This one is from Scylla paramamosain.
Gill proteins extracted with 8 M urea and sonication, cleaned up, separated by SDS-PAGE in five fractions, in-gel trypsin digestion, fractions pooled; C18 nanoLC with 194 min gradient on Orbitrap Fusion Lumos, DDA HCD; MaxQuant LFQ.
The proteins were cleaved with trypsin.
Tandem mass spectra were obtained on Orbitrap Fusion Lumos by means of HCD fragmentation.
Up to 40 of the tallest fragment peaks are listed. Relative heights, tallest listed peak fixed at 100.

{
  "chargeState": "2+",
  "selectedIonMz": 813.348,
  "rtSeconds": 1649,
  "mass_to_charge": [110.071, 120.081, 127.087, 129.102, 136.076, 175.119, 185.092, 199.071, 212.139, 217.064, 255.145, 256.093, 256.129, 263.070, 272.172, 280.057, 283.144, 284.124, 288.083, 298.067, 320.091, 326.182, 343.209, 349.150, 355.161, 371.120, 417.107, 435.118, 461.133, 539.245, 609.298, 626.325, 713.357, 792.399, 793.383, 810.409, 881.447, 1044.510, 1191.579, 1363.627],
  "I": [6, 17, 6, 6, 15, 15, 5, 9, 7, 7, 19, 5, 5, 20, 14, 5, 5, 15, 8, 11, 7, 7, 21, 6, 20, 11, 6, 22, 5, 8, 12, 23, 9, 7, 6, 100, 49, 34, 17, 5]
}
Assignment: M(ox)DGDFYAPSPGEAPR (high)
Calculated mass: 1624.6828 Da
Share of listed intensity explained: 89%
Measured neutral mass: 1624.681 Da
Residues whose order the peaks leave open: M1-D2, P10-E12
Explained peaks: y8 (810.409), y9 (881.447), y10 (1044.510), y6 (626.325), b4 (435.118), y3 (343.209), int PGEA (355.161), b2 (263.070), y2-NH3 (255.145), imm(F) (120.081), y11 (1191.579), int PGE (284.124), imm(Y) (136.076), y1 (175.119), y2 (272.172), y6-NH3 (609.298), b4-CH4SO (371.120), b2-CH4SO (199.071), y7 (713.357), int PSPGEA (539.245), int DGD (288.083), b3 (320.091), y3-NH3 (326.182), y8-H2O (792.399), b4-H2O (417.107), y8-NH3 (793.383), b3-CH4SO (256.093), int APS (256.129), int PS (185.092), y13 (1363.627)